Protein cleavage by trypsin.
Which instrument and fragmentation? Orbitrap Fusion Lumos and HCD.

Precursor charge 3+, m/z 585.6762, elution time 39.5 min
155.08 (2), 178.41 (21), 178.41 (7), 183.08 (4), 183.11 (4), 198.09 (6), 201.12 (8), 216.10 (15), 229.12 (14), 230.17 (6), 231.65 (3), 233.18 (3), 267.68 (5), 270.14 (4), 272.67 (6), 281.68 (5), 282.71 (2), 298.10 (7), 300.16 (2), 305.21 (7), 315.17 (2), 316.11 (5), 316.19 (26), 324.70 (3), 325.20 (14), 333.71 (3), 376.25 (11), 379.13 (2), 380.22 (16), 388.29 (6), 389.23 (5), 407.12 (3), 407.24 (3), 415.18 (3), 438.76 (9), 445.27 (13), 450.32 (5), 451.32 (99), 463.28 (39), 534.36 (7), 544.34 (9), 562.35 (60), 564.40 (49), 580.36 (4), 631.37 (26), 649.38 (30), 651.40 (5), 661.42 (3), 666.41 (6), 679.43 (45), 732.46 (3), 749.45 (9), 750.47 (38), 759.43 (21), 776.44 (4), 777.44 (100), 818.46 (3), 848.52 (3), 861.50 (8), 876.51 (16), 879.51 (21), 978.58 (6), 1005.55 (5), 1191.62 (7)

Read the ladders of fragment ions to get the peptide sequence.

The neutral mass is 1754.007 Da for the 3+ precursor at m/z 585.6762.

Take water plus a proton (19.018) as the start and read the y series from the C-terminus:
y1 451.32: +432.30 = K(+304.21)
y2 564.40: +113.08 = L/I
y3 679.43: +115.03 = D
y4 750.47: +71.04 = A
y5 879.51: +129.04 = E
y6 978.58: +99.07 = V
How far from the last y ion to MH+? 776.43 = an unread stretch

b ions read from the N-terminal end; the starting point is a proton (1.007):
b1 376.25: +375.24 = A with the terminal +304.21
b2 463.28: +87.03 = S
b3 562.35: +99.07 = V
b4 649.38: +87.03 = S
b5 777.44: +128.06 = Q
b6 876.51: +99.07 = V
b7 1005.55: +129.04 = E
b? 1191.62: +186.07 = a gap that could be W, or A + D, or E + G
Step from the last b ion to MH+ less water: 545.38 = a gap that could be K(+304.21) + L/I

This spectrum was matched to [TMTpro]-ASVSQVEADLK[TMTpro], which has a computed mass of 1754.007 Da. These steps cannot tell L from I.

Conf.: very high
Assignments: int(SQ-H2O) 198.09, int(VE-CO) 201.12, int(SQ) 216.10, int(VE) 229.12, y2(2+) 282.71, int(EAD-H2O) 298.10, int(VEA) 300.16, intact tag 305.21, int(VSQ) 315.17, int(EAD) 316.11, b1 376.25, int(VEAD) 415.18, b2-H2O 445.27, y1 451.32, b2 463.28, a3 534.36, b3-H2O 544.34, b3 562.35, y2 564.40, b4-H2O 631.37, b4 649.38, y3-H2O 661.42, y3 679.43, y4-H2O 732.46, a5 749.45, y4 750.47, b5-H2O 759.43, b5 777.44, a6 848.52, y5-H2O 861.50, b6 876.51, y5 879.51, y6 978.58, b7 1005.55, b9 1191.62